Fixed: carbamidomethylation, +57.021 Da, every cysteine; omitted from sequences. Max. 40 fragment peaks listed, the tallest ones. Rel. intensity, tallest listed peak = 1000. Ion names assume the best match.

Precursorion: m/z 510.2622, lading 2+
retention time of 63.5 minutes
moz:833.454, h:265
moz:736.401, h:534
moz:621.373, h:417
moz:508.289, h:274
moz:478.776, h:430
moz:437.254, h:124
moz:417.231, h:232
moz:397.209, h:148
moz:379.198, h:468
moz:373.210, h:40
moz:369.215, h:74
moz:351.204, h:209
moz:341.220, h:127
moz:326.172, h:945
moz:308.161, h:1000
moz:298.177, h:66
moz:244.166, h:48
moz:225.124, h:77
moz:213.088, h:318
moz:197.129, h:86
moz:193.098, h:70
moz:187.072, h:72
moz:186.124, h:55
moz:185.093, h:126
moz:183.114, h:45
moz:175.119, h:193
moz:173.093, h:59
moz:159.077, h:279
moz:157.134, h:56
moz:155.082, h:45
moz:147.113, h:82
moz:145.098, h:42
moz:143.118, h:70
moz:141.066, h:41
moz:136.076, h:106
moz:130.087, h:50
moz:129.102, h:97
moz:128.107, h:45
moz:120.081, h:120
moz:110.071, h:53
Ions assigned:
175.119 → y1+
437.254 → y3+
508.289 → y4+
621.373 → y5+
736.401 → y6+
833.454 → y7+
417.231 → y7++
187.072 → b2+
159.077 → a2+
326.172 → internal PDL
397.209 → internal APDL
136.076 → immonium Y
Top candidate: DAPDLAYVR
Reliability: very high, 99%
Not ruled out: none in contention
Modified residues: none; Molecular formula: C45H70N12O15; Error: +1.5 ppm; Matched intensity: 47%; Observed mass: 1018.510 Da; Order not fixed by the main ion series: D1-A2, Y7-V8

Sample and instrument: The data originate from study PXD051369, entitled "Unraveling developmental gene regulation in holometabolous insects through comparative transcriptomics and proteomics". The sample was sourced from Bombyx mori. Conditions of this sample: material: whole animal; time: pupa, day 3 post-pupation; stage: pupa. The enzyme used for digestion was trypsin. The mass spectrometer used was Orbitrap Exploris 480, with HCD as the fragmentation method.